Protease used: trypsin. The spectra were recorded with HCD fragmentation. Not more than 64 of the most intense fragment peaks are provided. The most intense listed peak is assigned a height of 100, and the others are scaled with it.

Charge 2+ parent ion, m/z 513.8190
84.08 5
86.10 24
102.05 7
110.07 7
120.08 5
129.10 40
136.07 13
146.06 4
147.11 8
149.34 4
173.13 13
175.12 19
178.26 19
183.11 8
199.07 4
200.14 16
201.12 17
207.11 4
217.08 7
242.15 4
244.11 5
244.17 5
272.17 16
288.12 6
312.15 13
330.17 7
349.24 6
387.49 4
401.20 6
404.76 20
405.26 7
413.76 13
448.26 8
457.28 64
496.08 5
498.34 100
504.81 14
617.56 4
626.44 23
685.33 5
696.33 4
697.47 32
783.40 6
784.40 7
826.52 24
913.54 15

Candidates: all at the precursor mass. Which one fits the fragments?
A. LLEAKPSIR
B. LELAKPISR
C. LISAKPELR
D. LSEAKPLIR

D, namely LSEAKPLIR. Matched ions (b and y): 3 for A, 3 for B, 3 for C and 12 for D.

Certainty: high
Assignments: 84.08 imm. K-NH3, 86.10 imm. L/I, 102.05 imm. E, 173.13 a(2), 175.12 y(1), 183.11 b(2)-H2O, 199.07 int(SE-H2O), 200.14 int(AK), 201.12 b(2), 217.08 int(SE), 288.12 int(SEA), 312.15 b(3)-H2O, 330.17 b(3), 349.24 y(6)²⁺, 401.20 b(4), 404.76 y(7)-H2O²⁺, 413.76 y(7)²⁺, 457.28 y(8)²⁺, 498.34 y(4), 504.81 precursor-H2O²⁺, 626.44 y(5), 697.47 y(6), 826.52 y(7), 913.54 y(8)